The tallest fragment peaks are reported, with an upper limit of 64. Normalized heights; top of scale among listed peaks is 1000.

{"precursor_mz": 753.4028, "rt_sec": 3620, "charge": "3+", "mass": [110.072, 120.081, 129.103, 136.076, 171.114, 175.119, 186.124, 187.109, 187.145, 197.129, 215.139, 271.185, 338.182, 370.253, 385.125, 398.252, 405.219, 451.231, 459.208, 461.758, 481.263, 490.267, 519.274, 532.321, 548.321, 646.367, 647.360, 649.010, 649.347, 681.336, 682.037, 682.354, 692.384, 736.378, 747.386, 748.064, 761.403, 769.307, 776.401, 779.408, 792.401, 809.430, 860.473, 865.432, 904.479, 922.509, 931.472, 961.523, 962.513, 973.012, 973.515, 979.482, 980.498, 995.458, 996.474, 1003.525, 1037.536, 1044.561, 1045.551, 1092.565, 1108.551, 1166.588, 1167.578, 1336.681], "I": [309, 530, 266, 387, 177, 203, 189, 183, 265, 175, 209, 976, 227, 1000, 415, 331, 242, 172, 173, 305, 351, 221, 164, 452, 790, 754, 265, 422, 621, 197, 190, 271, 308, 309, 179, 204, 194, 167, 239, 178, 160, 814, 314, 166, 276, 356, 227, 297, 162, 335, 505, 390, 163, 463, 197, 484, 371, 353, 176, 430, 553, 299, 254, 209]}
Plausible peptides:
  N(+0.98)VVHQLSVTLEDLYNGATRK (high)
PTMs: deamidation on N1 | Elemental formula: C98H160N28O33 | Theoretical neutral mass: 2257.1703 Da | Mass error: +7.2 ppm | Intensity explained: 53% | Bonds covered: 12 of 19 | Taxon: Homo sapiens | Observed mass: 2257.187 Da | Residues whose order the peaks leave open: N1-V2, Q5-L6, V8-T9, G16-K20
Ions assigned:
y5	532.321
y6	646.367
y7	809.430
y7++	405.219
y8	922.509
y8++	461.758
y9	1037.536
y9++	519.274
y10	1166.588
y16++	904.479
y17++	973.012
y17+++	649.010
y18+++	682.037
b4	451.231
b6	692.384
b7	779.408
b9++	490.267
b12	1336.681
y1-H2O	129.103
y7-NH3	792.401
y12-NH3++	682.354
b6-NH3++	338.182
b7-H2O	761.403
b8-H2O	860.473
b9-H2O	961.523
b9-H2O++	481.263
a2	187.109
prec-H2O+++	747.386
internal-TL-CO	187.145
internal-TL-H2O	197.129
internal-TL	215.139
internal-TLED	459.208
immonium H	110.072
immonium Y	136.076
y17+++ 13C	649.347
y17++ 13C	973.515

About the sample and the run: This one is from Homo sapiens. For digestion, trypsin was used. MS/MS fragmentation: HCD.